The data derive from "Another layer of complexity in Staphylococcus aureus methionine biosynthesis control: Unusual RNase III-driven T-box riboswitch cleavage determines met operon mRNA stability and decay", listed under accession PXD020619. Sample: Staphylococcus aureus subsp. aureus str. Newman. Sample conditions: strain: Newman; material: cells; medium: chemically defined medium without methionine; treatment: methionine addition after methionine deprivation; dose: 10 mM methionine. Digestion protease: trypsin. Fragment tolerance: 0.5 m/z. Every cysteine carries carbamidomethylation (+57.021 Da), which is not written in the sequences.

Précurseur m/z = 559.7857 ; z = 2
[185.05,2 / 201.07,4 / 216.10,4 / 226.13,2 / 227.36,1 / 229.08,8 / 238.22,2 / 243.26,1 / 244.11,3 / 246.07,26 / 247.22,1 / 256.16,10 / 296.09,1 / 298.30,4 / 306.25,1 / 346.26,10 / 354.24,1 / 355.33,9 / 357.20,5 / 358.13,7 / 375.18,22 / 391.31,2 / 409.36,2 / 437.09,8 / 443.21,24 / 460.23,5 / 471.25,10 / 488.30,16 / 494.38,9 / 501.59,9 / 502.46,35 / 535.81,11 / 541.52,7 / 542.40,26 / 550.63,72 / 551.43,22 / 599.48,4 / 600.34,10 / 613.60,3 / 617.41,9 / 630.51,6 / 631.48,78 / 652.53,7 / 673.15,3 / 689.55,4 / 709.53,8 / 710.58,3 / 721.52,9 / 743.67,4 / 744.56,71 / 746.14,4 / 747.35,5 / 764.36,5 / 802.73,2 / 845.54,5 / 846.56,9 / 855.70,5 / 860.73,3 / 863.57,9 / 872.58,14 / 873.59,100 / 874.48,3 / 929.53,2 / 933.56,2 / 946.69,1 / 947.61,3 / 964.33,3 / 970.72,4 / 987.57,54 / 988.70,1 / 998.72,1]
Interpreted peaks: 229.08: b2-NH3, 246.07: b2, 256.16: y2, 355.33: y3, 357.20: b3-H2O, 358.13: b3-NH3, 375.18: b3, 471.25: b4-NH3, 488.30: b4, 494.38: y8(2+), 502.46: y4, 550.63: precursor-H2O(2+), 599.48: b5-H2O, 600.34: b5-NH3, 617.41: b5, 631.48: y5, 744.56: y6, 747.35: b6-NH3, 764.36: b6, 845.54: b7-H2O, 846.56: b7-NH3, 863.57: b7, 873.59: y7, 874.48: y7 iso1, 987.57: y8, 988.70: y8 iso1
What it could be:
1) MNELEFVTK(+8), very strong, 99%
Mods: a heavy SILAC label on K9
Formula: C43[13C]6H79N9[15N]2O16S
Theoretical neutral mass: 1117.5569 Da
Mass error: -0.0 ppm
Explained intensity: 71%
Backbone bonds with an ion: 7 of 8
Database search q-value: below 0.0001
Organism: Staphylococcus aureus
Order not fixed by the main ion series: T8-K9